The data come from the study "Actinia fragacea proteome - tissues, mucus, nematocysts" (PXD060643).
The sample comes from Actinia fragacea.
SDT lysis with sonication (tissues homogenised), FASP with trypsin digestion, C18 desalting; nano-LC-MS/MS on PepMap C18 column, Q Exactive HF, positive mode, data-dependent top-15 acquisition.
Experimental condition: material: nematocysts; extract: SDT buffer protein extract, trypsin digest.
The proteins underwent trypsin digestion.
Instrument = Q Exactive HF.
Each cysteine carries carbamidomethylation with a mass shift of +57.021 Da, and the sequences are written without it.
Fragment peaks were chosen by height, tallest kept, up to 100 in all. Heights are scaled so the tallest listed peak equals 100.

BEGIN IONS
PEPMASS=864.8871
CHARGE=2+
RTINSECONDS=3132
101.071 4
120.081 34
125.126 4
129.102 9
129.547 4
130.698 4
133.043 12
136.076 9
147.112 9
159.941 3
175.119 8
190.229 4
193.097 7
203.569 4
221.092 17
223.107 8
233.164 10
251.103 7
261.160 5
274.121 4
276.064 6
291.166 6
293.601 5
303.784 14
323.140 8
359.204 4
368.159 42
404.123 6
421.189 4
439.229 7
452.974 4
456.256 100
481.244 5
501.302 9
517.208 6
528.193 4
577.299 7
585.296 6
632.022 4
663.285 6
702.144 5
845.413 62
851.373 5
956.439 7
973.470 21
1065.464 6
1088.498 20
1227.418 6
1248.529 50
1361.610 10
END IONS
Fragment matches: 175.119 y1 | 359.204 y3 | 456.256 y4 | 585.296 y5 | 845.413 y7 | 973.470 y8 | 1088.498 y9 | 1248.529 y10 | 1361.610 y11 | 221.092 b2 | 368.159 b3 | 481.244 b4 | 439.229 y4-NH3 | 956.439 y8-NH3 | 193.097 a2 | 233.164 FI-CO internal | 261.160 FI internal | 274.121 IC internal | 276.064 CD internal | 404.123 CDQ internal | 421.189 FIC internal | 517.208 ICDQ internal | 101.071 imm Q | 120.081 imm F | 133.043 imm C(cam) | 136.076 imm Y
Proposed peptides:
1) GYFICDQPYEPPSR - 99%
Modified residues: only the fixed ones
Chemical formula: C78H109N19O24S
Share of listed intensity explained: 76%
Backbone bonds with an ion: 10 of 13
Protein match: Bifunctional glutamate/proline--tRNA ligase (LOC116297965, A0A6P8IBH0)
Residues the ladder does not order: G1-Y2, P8-Y9, P12-S13